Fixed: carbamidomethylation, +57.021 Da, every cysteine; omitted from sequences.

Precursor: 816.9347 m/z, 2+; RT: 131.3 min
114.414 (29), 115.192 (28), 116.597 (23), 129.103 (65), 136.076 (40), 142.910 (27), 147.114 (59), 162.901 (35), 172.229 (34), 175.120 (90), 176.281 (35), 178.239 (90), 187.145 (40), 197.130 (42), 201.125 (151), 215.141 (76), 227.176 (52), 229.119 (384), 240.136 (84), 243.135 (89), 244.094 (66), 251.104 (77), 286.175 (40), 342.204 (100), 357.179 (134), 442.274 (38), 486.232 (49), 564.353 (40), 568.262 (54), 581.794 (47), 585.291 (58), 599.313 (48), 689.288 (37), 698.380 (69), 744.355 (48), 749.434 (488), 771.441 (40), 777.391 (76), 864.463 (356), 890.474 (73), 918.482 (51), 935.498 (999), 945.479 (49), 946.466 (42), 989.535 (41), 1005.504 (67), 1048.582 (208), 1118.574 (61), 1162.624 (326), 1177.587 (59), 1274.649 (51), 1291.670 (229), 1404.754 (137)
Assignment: VELENIADGQYLLR - 99%
Modifications: none; Calculated monoisotopic mass: 1631.8519 Da; Mass error: +1.8 ppm; Protein match: ER membrane protein complex subunit 3 (emc-3, Q9U1X6); Residues: 42-55; Observed mass: 1631.855 Da; Residues whose order the peaks leave open: V1-E2, G9-Q10, Y11-L13
Ions assigned: 136.076 -> Y immonium; 175.120 -> y1+; 201.125 -> a2+; 215.141 -> EL-CO internal; 227.176 -> LL internal; 229.119 -> b2+; 243.135 -> EL internal; 244.094 -> EN internal; 342.204 -> b3+; 357.179 -> LEN internal; 564.353 -> y4+; 568.262 -> b5-NH3+; 585.291 -> b5+; 698.380 -> b6+; 749.434 -> y6+; 864.463 -> y7+; 935.498 -> y8+; 1048.582 -> y9+; 1162.624 -> y10+; 1274.649 -> y11-NH3+; 1291.670 -> y11+; 1404.754 -> y12+

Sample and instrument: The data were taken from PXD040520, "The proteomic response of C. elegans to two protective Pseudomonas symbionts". The material is from Caenorhabditis elegans. Recorded for this sample: material: whole body; genotype: wild type; treatment: Pseudomonas lurida MYb11; time: 12 h post L4 (young adult); medium: peptone-free medium plates. Proteins were cut into peptides with trypsin. The instrument in this experiment was Orbitrap Fusion Lumos; ions were fragmented by HCD.